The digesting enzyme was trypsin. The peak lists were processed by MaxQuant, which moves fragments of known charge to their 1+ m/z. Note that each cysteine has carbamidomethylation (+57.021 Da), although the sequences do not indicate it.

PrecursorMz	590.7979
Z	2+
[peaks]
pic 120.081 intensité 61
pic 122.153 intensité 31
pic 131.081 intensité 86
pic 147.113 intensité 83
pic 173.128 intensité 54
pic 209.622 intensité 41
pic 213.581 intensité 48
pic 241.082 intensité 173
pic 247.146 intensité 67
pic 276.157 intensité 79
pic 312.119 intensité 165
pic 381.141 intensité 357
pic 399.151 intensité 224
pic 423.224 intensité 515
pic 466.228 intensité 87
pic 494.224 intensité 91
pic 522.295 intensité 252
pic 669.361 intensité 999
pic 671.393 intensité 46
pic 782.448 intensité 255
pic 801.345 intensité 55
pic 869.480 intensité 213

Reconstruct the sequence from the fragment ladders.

The neutral mass of the precursor (m/z 590.7979, 2+) is 1179.581 Da.

We read the y series from the C-terminus, starting from water plus a proton (19.018):
y1 147.113: +128.095 = K
y2 276.157: +129.044 = E
y3 423.224: +147.067 = F
y4 522.295: +99.071 = V
y5 669.361: +147.066 = F
y6 782.448: +113.087 = L/I
y7 869.480: +87.032 = S
From the last y ion up to MH+: 311.11 = a gap (residues unknown)

b series, read from the N-terminus, starting from a proton (1.007):
b? 241.082: +240.075 = a gap (residues unknown)
b? 312.119: +71.037 = A
b? 399.151: +87.032 = S

The steps fix (240.075 Da)ASLFVFEK, where a mass stands for residues that they leave open. L is written for L/I.

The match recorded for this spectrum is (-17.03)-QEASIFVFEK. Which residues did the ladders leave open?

- (-17.03)-QE: calculated 240.075, observed 240.075
The whole peptide comes to 1179.581 Da, against 1179.581 measured.

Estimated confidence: 99%
Peak assignments: y1 = 147.113 | y2 = 276.157 | y3 = 423.224 | y4 = 522.295 | y5 = 669.361 | y6 = 782.448 | y7 = 869.480 | b2 = 241.082 | b3 = 312.119 | b4 = 399.151 | b4-H2O = 381.141 | b5-H2O = 494.224 | internal FV = 247.146 | F immonium = 120.081